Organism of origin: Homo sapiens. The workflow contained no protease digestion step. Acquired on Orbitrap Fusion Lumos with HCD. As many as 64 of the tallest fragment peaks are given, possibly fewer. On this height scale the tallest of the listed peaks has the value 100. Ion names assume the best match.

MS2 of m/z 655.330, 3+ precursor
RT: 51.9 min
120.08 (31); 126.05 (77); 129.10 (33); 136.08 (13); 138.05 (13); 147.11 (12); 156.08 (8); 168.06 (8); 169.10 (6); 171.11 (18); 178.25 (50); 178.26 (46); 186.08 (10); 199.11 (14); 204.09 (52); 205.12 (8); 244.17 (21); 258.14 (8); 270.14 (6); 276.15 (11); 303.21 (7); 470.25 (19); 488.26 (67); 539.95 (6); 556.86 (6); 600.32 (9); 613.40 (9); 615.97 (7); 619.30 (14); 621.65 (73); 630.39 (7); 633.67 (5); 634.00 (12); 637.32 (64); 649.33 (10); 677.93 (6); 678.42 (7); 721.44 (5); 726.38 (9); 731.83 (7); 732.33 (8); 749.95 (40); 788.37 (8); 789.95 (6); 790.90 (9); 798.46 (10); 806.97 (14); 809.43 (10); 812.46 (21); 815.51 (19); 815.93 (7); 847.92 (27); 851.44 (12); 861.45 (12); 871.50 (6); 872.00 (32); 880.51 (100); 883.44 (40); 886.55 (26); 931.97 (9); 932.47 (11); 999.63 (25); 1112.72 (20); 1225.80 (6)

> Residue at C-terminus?
Lysine, written K.

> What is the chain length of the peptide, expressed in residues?
17 residues long.

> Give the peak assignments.
120.08 imm. F
129.10 y1-H2O
147.11 y1
171.11 a2
199.11 b2
258.14 y2-H2O
270.14 b3
276.15 y2
621.65 y16^3
634.00 prec-CH4SO^3
649.33 prec-H2O^3
726.38 y12^2
731.83 b13^2
732.33 b13^2+i
788.37 b14^2
790.90 y13^2
815.93 y14-CH4SO^2
847.92 y14^2
851.44 y15-CH4SO^2
883.44 y15^2
931.97 y16^2
932.47 y16^2+i

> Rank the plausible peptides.
TPANEM(+15.99)TPTRFAEIIEK - 99%